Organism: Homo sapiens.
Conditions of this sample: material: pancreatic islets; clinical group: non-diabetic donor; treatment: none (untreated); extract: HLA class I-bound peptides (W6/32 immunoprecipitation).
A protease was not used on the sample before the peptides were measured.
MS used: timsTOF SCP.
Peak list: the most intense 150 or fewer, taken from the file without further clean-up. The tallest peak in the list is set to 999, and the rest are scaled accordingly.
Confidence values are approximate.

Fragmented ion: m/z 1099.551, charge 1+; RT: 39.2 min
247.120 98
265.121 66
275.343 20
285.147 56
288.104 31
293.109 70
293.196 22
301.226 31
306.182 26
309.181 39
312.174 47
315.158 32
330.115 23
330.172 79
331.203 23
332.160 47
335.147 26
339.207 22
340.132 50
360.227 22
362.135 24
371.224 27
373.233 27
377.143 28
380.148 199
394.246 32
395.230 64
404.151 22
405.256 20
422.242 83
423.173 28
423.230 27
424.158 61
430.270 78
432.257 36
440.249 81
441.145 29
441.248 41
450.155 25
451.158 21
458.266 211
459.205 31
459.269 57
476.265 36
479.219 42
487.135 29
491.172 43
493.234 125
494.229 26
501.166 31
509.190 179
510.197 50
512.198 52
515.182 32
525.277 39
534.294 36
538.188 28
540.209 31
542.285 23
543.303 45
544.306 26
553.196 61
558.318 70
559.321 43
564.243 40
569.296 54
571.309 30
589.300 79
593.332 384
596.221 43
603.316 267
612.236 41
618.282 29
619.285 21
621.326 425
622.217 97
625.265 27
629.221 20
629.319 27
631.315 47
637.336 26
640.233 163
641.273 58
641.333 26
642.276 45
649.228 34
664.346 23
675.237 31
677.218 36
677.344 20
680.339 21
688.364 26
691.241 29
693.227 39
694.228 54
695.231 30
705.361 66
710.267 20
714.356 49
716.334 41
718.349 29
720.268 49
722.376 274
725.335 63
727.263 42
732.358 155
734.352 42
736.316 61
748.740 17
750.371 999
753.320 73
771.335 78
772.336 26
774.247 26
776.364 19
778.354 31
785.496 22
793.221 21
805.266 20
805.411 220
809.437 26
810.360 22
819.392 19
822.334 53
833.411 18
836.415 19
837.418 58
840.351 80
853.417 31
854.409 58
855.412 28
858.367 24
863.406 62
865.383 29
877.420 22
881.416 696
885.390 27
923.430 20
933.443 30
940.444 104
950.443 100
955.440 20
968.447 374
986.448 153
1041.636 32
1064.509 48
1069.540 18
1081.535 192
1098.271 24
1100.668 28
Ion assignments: 750.371 b6+, 881.416 b7+, 621.326 b5+, 593.332 a5+, 968.447 b8+, 722.376 a6+, 603.316 b5-H2O+, 458.266 b4+, 380.148 int SEY, 1081.535 p-H2O+, 509.190 int SEYE, 732.358 b6-H2O+, 493.234 int LSEY, 940.444 a8+, 950.443 b8-H2O+, 440.249 b4-H2O+, 840.351 y7-H2O+, 330.172 int LSE, 771.335 y6+, 430.270 a4+, 753.320 y6-H2O+, 863.406 b7-H2O+, 424.158 int YEM, 553.196 int EYEM, 459.269 b4+ M+1, 510.197 int SEYE M+1, 479.219 y4+, 441.248 b4-H2O+ M+1, 853.417 a7+, 301.226 a3+, 772.336 y6+ M+1, 494.229 int LSEY M+1, 858.367 y7+, 362.135 int SEY-H2O
First choice: KLSEYEMSI - 98%
Modified residues: none
Theoretical neutral mass: 1098.5267 Da
Backbone bonds with an ion: 7 of 8
Measured neutral mass: 1098.544 Da